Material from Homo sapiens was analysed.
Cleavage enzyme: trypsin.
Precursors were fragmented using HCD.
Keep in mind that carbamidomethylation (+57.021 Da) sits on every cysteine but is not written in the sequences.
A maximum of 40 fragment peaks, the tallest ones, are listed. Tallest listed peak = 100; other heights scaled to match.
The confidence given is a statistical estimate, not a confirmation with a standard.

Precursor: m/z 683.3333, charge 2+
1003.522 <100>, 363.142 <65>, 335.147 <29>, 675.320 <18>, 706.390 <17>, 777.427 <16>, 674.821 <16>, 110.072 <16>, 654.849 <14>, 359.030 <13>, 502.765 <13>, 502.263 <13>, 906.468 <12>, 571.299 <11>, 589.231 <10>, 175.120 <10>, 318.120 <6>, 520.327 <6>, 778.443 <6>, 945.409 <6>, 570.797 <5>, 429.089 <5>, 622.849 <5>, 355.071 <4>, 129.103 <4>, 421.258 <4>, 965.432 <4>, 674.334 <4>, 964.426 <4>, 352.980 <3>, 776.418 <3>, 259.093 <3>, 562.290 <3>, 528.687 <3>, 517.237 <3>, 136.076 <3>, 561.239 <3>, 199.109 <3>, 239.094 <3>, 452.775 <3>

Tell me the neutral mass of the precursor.
1364.652 Da, from (m/z − 1.00728) × 2.

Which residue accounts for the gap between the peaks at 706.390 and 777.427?
Gap: 71.037 | Match: alanine (A) | Residue mass: 71.037

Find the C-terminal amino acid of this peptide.
Arginine (R).

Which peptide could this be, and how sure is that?
(pyro)-QNHPEAGEVFVR
Est. probability: 0.99

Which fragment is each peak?
y1 at 175.12 | y3 at 421.26 | y4 at 520.33 | y6 at 706.39 | y7 at 777.43 | y8 at 906.47 | y9 at 1003.52 | y9²⁺ at 502.26 | y10²⁺ at 570.80 | b3 at 363.14 | b5 at 589.23 | b9 at 945.41 | y10-NH3²⁺ at 562.29 | a3 at 335.15 | a5 at 561.24 | precursor-H2O²⁺ at 674.33 | precursor-NH3²⁺ at 674.82 | immonium H at 110.07 | y9²⁺ isotope at 502.77 | precursor-NH3²⁺ isotope at 675.32

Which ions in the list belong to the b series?
b3, b5 and b9.